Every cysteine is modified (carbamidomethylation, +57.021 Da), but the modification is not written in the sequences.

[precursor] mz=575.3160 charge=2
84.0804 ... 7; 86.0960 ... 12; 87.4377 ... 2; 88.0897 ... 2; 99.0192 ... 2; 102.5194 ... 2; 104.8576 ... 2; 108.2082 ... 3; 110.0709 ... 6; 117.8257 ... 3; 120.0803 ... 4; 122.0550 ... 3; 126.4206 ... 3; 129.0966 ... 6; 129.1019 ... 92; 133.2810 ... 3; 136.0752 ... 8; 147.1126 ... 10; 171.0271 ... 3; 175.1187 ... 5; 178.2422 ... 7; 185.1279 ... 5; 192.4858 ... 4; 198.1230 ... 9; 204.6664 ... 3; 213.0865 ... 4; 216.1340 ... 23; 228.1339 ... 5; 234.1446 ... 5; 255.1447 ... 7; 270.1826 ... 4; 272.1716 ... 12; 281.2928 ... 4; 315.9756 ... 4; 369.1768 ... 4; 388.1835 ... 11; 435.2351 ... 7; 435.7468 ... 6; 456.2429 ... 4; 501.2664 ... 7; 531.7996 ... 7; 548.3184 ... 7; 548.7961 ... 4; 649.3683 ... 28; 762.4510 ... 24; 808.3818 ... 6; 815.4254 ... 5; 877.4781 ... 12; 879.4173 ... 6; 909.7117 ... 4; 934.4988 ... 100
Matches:
1. SKGDITLYPR, very strong, 99%
PTMs: none
Precursor error: -1.3 ppm
Residues the ladder does not order: none
Interpreted peaks: 175.1187 y1 +R | 272.1716 y2 +P | 435.2351 y3 +Y | 548.3184 y4 +L | 649.3683 y5 +T | 762.4510 y6 +I | 877.4781 y7 +D | 934.4988 y8 +G | 531.7996 y9^2 +K | 216.1340 b2 +SK | 388.1835 b4 +GD | 501.2664 b5 +I | 198.1230 b2-H2O | 255.1447 b3-H2O | 84.0804 immonium K-NH3 | 86.0960 immonium L/I | 136.0752 immonium Y

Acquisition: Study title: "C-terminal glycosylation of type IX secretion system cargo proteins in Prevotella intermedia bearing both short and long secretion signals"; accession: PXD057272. The sample was sourced from Prevotella intermedia ATCC 25611 = DSM 20706. Sample conditions: strain: ATCC 25611; medium: brain-heart infusion and tryptic soy broth with hemin, vitamin K and cysteine; time: 24 h growth. The enzyme used for digestion was trypsin. MS used: Orbitrap Fusion Lumos.